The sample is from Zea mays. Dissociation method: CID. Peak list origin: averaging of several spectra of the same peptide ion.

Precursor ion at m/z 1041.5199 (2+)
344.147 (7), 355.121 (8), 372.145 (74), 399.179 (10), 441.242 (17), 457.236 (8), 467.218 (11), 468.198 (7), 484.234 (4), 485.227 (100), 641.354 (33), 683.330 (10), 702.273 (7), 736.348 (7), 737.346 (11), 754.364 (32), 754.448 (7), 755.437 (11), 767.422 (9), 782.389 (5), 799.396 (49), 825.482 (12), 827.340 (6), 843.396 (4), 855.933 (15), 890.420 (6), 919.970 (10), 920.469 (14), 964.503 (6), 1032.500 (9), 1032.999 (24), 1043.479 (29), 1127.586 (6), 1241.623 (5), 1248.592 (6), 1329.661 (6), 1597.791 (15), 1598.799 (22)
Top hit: NEQLPTASNC(cam)AAAISLFFK
Conf.: 99%
Runners-up: nothing close
Elemental formula: C92H144N24O29S | Theoretical neutral mass: 2081.0252 Da | Explained intensity: 82% | Cleavages seen: 11 of 18
Marked peaks:
b4: 485.227
b3: 372.145
y15^2: 799.396
y5: 641.354
b7: 754.364
prec-NH3^2: 1032.999
y15 M+1: 1598.799
y3: 441.242
y16^2: 855.933
y15: 1597.791
y17^2 M+1: 920.469
y7: 825.482
b7-NH3: 737.346
b4-H2O: 467.218
y17^2: 919.970
b6: 683.330
prec-H2O^2: 1032.500
b3-NH3: 355.121
a4: 457.236
y6: 754.448
b4-NH3: 468.198
a3: 344.147
b7-H2O: 736.348
y10: 1127.586
y11: 1241.623